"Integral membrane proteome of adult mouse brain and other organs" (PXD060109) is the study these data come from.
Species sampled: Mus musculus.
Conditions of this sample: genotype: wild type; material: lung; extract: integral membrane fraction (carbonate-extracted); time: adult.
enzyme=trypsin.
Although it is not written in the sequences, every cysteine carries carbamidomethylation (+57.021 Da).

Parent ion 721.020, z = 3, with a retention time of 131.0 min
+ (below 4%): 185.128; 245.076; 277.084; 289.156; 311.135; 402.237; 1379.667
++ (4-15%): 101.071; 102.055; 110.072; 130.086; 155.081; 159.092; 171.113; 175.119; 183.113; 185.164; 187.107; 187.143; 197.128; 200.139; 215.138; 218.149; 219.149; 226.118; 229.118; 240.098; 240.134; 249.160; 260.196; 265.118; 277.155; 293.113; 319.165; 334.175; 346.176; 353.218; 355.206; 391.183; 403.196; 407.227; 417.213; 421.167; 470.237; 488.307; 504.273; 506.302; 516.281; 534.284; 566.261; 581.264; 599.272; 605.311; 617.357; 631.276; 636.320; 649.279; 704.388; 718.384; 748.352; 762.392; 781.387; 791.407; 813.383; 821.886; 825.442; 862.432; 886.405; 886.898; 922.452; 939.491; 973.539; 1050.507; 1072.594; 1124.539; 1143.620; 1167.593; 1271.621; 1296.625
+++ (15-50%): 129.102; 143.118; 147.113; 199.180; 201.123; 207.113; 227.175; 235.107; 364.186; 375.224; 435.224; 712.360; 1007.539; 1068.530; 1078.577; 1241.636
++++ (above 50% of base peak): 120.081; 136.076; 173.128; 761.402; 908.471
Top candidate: LLYEQAM(+15.99)EVENLLEDHAK, probability 99%
Modified residues: oxidation on M7 | Monoisotopic mass: 2160.0409 Da | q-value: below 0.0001 | Source protein: Erythroid membrane-associated protein (Ermap, Q9JLN5) | Neutral mass: 2160.038 Da | Order not shown by the fragments: Q5-A6
Peak identities: 101.071 -> imm. Q | 102.055 -> imm. E | 110.072 -> imm. H | 129.102 -> y(1)-H2O | 130.086 -> y(1)-NH3 | 136.076 -> imm. Y | 147.113 -> y(1) | 199.180 -> a(2) | 200.139 -> y(2)-H2O | 201.123 -> y(2)-NH3 | 218.149 -> y(2) | 227.175 -> b(2) | 355.206 -> y(3) | 421.167 -> internal-YEQ | 470.237 -> y(4) | 581.264 -> y(5)-H2O | 599.272 -> y(5) | 712.360 -> y(6) | 718.384 -> b(6) | 813.383 -> y(14)-NH3 2+ | 821.886 -> y(14) 2+ | 825.442 -> y(7) | 886.405 -> y(15) 2+ | 922.452 -> y(8)-NH3 | 939.491 -> y(8) | 1050.507 -> y(9)-H2O | 1068.530 -> y(9) | 1167.593 -> y(10) | 1296.625 -> y(11) | 1379.667 -> y(12)-CH4SO
Probably mixed in: SIYAVFGSEIDLK [z=2] - 260.196 -> y(2) | 364.186 -> b(3) | 375.224 -> y(3) | 435.224 -> b(4) | 488.307 -> y(4) | 761.402 -> y(7) | 908.471 -> y(8) | 1007.539 -> y(9) | 1078.577 -> y(10) | 1241.636 -> y(11)